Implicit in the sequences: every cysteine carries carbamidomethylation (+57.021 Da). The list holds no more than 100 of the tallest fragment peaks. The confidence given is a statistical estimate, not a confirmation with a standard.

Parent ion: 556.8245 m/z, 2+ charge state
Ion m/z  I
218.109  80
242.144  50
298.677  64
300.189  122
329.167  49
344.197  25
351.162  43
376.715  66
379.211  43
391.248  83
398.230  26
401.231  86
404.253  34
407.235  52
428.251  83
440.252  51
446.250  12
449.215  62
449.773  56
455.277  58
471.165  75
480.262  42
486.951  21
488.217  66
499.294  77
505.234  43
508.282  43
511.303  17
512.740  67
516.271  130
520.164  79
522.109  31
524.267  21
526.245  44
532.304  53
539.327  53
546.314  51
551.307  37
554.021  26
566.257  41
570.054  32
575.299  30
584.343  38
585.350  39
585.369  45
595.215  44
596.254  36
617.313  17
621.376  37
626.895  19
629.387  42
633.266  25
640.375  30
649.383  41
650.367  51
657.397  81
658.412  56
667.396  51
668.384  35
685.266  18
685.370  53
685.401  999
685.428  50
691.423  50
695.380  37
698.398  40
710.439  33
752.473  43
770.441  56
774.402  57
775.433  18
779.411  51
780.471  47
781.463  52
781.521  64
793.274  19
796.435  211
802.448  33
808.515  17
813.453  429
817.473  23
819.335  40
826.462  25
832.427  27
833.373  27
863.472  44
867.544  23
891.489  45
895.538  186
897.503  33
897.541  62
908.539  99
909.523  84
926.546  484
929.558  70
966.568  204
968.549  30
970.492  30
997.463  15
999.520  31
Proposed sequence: SVLQTRPLAQ (firm, 99%)
Mods: none
Formula: C48H85N15O15
Theoretical neutral mass: 1111.6350 Da
Mass error: -0.5 ppm
Explained intensity: 47%
Bonds covered: 7 of 9
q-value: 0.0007
Observed mass: 1111.634 Da
Residues the ladder does not order: S1-V2, P7-L8
Ion assignments: b6 = 685.401, y8 = 926.546, y7 = 813.453, y7-NH3 = 796.435, b9 = 966.568, b8 = 895.538, b3 = 300.189, y8-H2O = 908.539, y8-NH3 = 909.523, b4 = 428.251, y2 = 218.109, y7++ = 407.235, b6-H2O = 667.396, y5 = 584.343, b6-NH3 = 668.384, y7-H2O++ = 398.230, a8 = 867.544

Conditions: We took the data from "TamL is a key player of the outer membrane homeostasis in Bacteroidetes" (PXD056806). Derived from Flavobacterium johnsoniae. The study asks what the TamA-like lipoprotein TamL does in the Bacteroidota Flavobacterium johnsoniae, using an IPTG-controlled TamL depletion strain. Cells were grown with IPTG (TamL expressed) or without it (TamL depleted), and outer membrane fractions and outer membrane vesicles were compared by label-free proteomics, with lipidomics and pull-downs as further analyses. Experimental condition: medium: CYE medium. Proteolytic enzyme: trypsin. Acquisition was done on timsTOF Pro.